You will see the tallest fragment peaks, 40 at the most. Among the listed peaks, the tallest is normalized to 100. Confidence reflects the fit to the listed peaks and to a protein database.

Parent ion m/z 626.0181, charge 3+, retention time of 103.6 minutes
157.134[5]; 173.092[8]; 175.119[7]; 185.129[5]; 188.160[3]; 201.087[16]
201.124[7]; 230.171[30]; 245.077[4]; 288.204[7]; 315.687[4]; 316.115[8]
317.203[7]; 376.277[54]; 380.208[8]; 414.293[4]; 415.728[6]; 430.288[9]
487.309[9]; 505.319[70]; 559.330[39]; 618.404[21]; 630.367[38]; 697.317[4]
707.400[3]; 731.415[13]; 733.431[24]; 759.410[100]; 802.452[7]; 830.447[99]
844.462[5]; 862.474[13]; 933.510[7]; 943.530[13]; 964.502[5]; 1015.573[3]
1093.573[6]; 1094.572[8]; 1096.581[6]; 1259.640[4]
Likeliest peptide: (+229.16)-SLEAEALAEDIEK(+229.16)
Reliability: high
Calculated monoisotopic mass: 1875.0243 Da; Explained intensity: 88%; Backbone bonds with an ion: 12 of 12; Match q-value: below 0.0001; Source protein: SLIT-ROBO Rho GTPase-activating protein 3 (Srgap3, Q812A2); Organism: Mus musculus; Order not shown by the fragments: none
What each peak is:
157.134  int. AL-CO
173.092  int. EA-CO
185.129  int. AL
201.087  int. EA
230.171  tag ion
245.077  int. ED
316.115  int. AED
317.203  b1
376.277  y1
430.288  b2
487.309  y2-H2O
505.319  y2
559.330  b3
618.404  y3
630.367  b4
731.415  a5
733.431  y4
759.410  b5
802.452  a6
830.447  b6
844.462  y5-H2O
862.474  y5
933.510  y6
943.530  b7

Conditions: In terms of species, the sample is from Mus musculus. Mouse model of Parkinson disease expressing A53T alpha-synuclein was compared with the same model carrying a mild mitochondrial protein import clogger (Ant1 mutant). Detergent-insoluble fractions of spinal cord were analysed by TMT proteomics to find co-aggregating mitochondrial proteins. Sample details: material: spinal cord, Triton X-100 insoluble fraction; extract: 0.5% Triton X-100 insoluble fraction. Digestion was done with trypsin. Source instrument: Orbitrap Fusion Lumos.